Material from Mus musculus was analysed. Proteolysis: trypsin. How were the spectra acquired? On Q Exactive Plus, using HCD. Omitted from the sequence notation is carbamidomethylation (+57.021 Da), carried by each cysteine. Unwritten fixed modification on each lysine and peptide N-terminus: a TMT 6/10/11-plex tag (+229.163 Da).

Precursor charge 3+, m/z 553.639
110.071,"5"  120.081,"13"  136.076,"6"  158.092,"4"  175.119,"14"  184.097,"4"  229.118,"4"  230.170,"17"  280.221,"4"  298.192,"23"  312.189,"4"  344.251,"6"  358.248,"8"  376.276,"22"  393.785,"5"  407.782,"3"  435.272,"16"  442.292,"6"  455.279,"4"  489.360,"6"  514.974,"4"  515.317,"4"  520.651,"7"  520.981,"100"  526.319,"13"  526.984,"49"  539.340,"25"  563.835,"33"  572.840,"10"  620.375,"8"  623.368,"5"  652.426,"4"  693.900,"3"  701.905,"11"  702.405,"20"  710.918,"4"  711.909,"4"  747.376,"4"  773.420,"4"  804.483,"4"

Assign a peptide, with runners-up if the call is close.
KQVS(ph)AGDLFR (confident, 99%)

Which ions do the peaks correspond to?
520.98,precursor-H3PO4+++
563.84,b7-H3PO4++
230.17,whole tag
435.27,y3
175.12,y1
120.08,immonium F
358.25,b2++
620.38,b8-H3PO4++
442.29,b4-H3PO4++
158.09,y1-NH3
747.38,y7-H3PO4
229.12,internal DL
407.78,b3++
693.90,b9-H3PO4++

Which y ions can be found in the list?
y1 and y3.